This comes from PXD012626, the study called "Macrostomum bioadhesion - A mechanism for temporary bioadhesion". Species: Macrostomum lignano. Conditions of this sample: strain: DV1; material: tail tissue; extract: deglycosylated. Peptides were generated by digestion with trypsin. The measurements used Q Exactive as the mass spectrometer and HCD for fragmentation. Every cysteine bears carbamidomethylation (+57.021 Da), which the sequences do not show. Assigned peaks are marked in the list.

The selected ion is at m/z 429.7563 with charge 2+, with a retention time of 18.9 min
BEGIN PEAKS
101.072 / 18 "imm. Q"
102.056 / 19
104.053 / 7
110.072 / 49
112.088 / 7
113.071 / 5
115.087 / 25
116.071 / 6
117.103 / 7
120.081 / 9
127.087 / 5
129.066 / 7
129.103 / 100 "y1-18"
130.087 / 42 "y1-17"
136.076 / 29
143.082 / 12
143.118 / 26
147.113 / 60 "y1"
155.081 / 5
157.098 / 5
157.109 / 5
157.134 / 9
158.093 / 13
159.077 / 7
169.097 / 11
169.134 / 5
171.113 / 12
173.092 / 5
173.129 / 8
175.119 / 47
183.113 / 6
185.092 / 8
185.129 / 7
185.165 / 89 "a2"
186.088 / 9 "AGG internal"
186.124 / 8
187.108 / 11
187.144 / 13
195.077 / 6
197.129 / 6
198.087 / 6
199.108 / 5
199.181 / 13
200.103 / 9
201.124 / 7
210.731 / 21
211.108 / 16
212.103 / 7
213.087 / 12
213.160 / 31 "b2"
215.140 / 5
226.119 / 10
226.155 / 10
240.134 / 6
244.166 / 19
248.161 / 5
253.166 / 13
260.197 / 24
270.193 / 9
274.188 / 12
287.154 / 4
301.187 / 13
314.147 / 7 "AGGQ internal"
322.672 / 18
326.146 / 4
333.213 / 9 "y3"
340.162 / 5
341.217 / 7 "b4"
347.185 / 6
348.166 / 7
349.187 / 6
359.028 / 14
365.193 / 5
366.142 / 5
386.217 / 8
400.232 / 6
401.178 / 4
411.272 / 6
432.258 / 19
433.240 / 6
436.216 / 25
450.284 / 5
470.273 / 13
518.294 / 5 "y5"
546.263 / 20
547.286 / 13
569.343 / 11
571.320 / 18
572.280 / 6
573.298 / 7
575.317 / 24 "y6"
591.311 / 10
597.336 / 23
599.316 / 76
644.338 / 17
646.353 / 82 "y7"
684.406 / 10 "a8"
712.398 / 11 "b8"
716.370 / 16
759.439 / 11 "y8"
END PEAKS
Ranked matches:
- VLAGGQSVK 0.95
Modified residues: none | Elemental formula: C37H67N11O12 | Intensity explained: 34% | Neutral mass: 857.498 Da | Order not fixed by the main ion series: G5-Q6, S7-V8